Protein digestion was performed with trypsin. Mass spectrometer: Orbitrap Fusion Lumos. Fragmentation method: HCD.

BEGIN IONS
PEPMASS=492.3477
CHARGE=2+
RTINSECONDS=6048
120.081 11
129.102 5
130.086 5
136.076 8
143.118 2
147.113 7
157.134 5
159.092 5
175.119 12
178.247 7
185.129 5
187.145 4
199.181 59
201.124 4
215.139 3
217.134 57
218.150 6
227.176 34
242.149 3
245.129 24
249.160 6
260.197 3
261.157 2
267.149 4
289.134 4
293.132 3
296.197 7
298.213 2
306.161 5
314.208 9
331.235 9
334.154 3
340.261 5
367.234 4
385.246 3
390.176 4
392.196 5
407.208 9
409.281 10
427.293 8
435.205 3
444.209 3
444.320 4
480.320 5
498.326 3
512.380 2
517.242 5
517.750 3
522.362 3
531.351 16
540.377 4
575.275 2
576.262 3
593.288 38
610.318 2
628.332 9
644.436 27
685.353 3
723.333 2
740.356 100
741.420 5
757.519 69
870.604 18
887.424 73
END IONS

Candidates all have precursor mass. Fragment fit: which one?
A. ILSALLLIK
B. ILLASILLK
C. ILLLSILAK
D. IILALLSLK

C (ILLLSILAK). For the b and y ions, the match counts are 8 for A, 8 for B, 11 for C and 7 for D.

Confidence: high, 99%
Ion assignments:
| m/z | ion |
|---|---|
| 757.52 | y7 |
| 199.18 | a2 |
| 227.18 | b2 |
| 644.44 | y6 |
| 870.60 | y8 |
| 531.35 | y5 |
| 314.21 | y3-NH3 |
| 331.24 | y3 |
| 427.29 | y4-NH3 |
| 147.11 | y1 |
| 218.15 | y2 |
| 129.10 | y1-H2O |
| 340.26 | b3 |
| 130.09 | y1-NH3 |
| 444.32 | y4 |
| 540.38 | b5 |
| 201.12 | y2-NH3 |
| 385.25 | int(SILA) |
| 522.36 | b5-H2O |
| 298.21 | int(ILA) |
| 512.38 | a5 |